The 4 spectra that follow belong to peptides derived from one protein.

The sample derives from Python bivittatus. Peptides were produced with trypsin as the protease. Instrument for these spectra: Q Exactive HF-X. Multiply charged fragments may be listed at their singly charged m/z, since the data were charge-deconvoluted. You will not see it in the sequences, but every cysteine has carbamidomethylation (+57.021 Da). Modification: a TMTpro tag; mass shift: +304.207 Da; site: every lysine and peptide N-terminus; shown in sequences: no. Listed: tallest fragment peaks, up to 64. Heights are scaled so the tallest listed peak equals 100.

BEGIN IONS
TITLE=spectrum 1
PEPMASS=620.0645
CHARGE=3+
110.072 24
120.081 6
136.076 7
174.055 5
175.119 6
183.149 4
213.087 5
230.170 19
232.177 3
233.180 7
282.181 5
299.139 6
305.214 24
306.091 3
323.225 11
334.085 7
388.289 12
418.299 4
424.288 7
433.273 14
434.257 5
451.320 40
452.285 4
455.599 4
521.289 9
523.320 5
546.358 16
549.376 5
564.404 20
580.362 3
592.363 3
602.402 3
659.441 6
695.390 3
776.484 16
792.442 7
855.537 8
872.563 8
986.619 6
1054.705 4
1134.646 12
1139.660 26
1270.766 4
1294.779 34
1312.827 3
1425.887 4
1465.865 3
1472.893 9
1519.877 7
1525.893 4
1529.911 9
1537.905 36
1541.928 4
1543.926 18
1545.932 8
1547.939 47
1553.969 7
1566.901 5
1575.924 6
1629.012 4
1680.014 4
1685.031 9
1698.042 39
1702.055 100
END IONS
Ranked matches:
  QIIGRPLPDIK: very strong, 99%
Fragment ions:
mz,ion
305.214,tag ion
433.273,b(1)
451.320,y(1)
546.358,b(2)
564.404,y(2)
659.441,b(3)
776.484,y(4)
855.537,b(5)-NH3
872.563,b(5)
986.619,y(6)
1294.779,b(9)
1312.827,y(9)

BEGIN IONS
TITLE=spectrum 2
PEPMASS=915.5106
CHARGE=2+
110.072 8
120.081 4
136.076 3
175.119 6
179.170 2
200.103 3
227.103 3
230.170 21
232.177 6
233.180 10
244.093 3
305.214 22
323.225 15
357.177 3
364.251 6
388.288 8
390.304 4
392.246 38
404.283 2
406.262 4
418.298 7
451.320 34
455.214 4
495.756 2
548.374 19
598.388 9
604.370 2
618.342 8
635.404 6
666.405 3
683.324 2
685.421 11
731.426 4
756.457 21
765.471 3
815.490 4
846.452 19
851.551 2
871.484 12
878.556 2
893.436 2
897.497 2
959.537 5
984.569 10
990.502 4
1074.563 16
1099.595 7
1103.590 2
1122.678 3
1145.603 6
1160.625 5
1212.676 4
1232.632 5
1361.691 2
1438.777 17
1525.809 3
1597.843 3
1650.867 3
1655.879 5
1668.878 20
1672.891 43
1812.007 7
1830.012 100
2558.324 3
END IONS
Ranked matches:
  SPELDIDASFK: very strong, 99%
Fragment ions:
mz,ion
120.081,imm. F
305.214,tag ion
364.251,a(1)
392.246,b(1)
451.320,y(1)
455.214,internal PELD
598.388,y(2)
618.342,b(3)
683.324,internal PELDID
685.421,y(3)
731.426,b(4)
756.457,y(4)
846.452,b(5)
871.484,y(5)
959.537,b(6)
984.569,y(6)
1074.563,b(7)
1099.595,y(7)
1145.603,b(8)
1212.676,y(8)
1232.632,b(9)
1361.691,b(10)-H2O
1438.777,y(10)
1830.012,p

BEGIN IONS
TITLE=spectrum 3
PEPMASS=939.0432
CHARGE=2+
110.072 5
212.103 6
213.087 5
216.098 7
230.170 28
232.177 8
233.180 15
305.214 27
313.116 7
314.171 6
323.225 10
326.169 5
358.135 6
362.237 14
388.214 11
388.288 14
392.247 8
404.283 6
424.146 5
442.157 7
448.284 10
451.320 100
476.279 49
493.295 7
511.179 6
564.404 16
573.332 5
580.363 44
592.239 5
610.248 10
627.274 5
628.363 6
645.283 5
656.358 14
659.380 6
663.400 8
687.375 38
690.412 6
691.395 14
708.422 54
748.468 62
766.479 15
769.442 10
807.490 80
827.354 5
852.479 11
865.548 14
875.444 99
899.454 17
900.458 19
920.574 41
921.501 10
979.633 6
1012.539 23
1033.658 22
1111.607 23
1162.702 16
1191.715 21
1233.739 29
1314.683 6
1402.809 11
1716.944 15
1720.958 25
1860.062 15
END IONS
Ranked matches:
  GNPNPDIVW[Oxidation]LK: strong, 90%
Fragment ions:
mz,ion
305.214,tag ion
326.169,internal PDI
362.237,b(1)
448.284,a(2)
451.320,y(1)
476.279,b(2)
564.404,y(2)
573.332,b(3)
659.380,a(4)
687.375,b(4)
748.468,y(3)-H2O
766.479,y(3)
865.548,y(4)
899.454,b(6)
1012.539,b(7)
1111.607,b(8)

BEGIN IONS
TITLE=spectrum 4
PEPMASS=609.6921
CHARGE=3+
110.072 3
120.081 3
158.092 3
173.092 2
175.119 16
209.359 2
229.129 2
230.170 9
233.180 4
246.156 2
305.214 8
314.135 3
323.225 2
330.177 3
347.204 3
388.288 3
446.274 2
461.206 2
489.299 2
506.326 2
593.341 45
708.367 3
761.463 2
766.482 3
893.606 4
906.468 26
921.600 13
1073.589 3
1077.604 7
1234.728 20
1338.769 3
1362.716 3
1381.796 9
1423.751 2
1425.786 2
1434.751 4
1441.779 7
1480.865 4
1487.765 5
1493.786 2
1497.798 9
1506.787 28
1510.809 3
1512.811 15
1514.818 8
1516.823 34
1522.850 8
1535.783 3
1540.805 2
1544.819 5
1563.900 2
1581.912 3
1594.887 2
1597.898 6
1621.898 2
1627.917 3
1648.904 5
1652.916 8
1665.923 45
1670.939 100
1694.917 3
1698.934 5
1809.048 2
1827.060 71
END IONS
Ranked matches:
  PSKPTDFVTAR: very strong, 99%
Fragment ions:
mz,ion
120.081,imm. F
158.092,y(1)-NH3
175.119,y(1)
229.129,y(2)-NH3
246.156,y(2)
305.214,tag ion
314.135,internal PTD
330.177,y(3)-NH3
347.204,y(3)
446.274,y(4)
461.206,internal PTDF
489.299,b(2)
593.341,y(5)
708.367,y(6)
893.606,a(3)
906.468,y(8)
921.600,b(3)
1234.728,b(6)
1338.769,y(9)
1381.796,b(7)
1480.865,b(8)
1563.900,b(9)-H2O
1581.912,b(9)
1827.060,p

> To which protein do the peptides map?
Titin (TTN, A0A9F5I8Y1).